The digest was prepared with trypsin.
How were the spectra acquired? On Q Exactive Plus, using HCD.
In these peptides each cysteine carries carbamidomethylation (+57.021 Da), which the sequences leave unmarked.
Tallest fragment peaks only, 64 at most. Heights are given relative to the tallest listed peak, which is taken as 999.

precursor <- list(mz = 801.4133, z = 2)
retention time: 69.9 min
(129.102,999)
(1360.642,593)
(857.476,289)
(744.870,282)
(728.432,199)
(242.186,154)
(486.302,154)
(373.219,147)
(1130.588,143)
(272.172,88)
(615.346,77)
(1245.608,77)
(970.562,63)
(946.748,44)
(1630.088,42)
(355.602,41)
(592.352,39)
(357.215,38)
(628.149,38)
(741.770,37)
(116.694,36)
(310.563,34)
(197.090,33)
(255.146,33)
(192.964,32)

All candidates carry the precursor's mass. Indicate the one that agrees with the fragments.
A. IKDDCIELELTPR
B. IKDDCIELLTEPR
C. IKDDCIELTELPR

IKDDCIELELTPR, labeled A. Matching b and y ions: 13 for A, 11 for B and 11 for C.

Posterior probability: 90%
Alternative assignments: IKDDCLELELTPR (10%)
Ions assigned under the best match: y2 +PR (272.172), y3 +T (373.219), y4 +L (486.302), y5 +E (615.346), y6 +L (728.432), y7 +E (857.476), y8 +I (970.562), y9 +C (1130.588), y10 +D (1245.608), y11 +D (1360.642), y12 2+ +K (744.870), b2 +IK (242.186), b3 +D (357.215), y2-NH3 (255.146)